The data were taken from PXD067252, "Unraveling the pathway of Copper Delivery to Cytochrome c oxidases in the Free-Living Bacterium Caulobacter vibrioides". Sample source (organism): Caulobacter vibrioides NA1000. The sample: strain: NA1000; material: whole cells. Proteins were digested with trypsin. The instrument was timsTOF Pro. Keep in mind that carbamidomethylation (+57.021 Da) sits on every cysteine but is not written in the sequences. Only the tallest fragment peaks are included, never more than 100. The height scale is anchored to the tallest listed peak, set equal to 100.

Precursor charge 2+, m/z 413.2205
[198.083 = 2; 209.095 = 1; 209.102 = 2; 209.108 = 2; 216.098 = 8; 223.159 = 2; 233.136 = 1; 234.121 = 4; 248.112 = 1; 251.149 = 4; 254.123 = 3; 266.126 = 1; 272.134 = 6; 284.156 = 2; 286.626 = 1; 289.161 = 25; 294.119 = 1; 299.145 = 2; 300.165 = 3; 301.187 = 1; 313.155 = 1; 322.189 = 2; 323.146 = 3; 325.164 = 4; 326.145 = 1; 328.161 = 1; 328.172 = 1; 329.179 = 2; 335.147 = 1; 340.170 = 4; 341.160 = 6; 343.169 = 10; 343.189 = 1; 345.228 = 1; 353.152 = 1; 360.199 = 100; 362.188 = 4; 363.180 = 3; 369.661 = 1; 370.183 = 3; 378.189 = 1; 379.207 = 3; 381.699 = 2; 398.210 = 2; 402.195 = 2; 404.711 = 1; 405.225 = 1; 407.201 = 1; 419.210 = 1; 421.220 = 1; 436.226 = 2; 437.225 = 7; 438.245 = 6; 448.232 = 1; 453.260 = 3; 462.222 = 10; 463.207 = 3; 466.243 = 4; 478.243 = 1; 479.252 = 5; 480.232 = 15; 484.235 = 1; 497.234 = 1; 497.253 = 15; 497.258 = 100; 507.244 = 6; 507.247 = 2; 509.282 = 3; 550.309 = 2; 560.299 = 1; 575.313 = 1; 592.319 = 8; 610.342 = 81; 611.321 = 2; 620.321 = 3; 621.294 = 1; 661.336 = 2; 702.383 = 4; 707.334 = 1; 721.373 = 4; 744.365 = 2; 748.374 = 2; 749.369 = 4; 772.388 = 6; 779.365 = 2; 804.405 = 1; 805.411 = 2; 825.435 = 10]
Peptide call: SQIHAGGR
Confidence in the match: 99%
Error: +1.4 ppm
Share of listed intensity explained: 69%
Cleavages seen: 4 of 7
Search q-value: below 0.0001
Taxon: Caulobacter vibrioides
Peak identities: 209.102 internal HA, 216.098 b2, 251.149 internal IH, 266.126 internal HAG, 272.134 y3-NH3, 289.161 y3, 301.187 a3, 322.189 internal IHA, 323.146 internal HAGG, 329.179 b3, 343.169 y4-NH3, 360.199 y4, 379.207 internal QIH, 404.711 p-NH3²⁺, 438.245 a4, 448.232 b4-H2O, 466.243 b4, 480.232 y5-NH3, 497.258 y5, 610.342 y6, 721.373 y7-NH3, 825.435 p